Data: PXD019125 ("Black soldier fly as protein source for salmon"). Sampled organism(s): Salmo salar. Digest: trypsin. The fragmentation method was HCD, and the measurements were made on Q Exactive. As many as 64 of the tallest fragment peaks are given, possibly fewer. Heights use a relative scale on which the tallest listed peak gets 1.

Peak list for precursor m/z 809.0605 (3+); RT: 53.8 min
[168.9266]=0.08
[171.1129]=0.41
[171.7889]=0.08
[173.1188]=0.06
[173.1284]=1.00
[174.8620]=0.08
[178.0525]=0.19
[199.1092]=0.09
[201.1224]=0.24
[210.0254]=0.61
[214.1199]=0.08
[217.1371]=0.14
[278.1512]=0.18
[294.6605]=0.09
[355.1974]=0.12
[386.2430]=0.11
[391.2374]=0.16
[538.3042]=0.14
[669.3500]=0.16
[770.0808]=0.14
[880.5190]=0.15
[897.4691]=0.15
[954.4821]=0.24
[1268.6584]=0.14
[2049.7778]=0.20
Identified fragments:
mz,ion
171.11,b(2)
278.15,y(2)
355.20,internal PEK
391.24,y(3)
538.30,y(4)
669.35,y(5)
880.52,b(8)
897.47,y(7)
954.48,y(8)
Hits:
* GLEPEKIIGATDSC[Carbamidomethyl]GDLMFLMK	probable, 90%
Modified residues: carbamidomethylation on C14 | Calculated mass: 2424.1739 Da | Precursor error: -5.9 ppm | Bonds covered: 8 of 21 | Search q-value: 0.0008 | Taxon: Salmo salar | Neutral mass: 2424.160 Da | Order taken from the database: G1-L2, E3-I8, G9-C14, D16-L17, M21-K22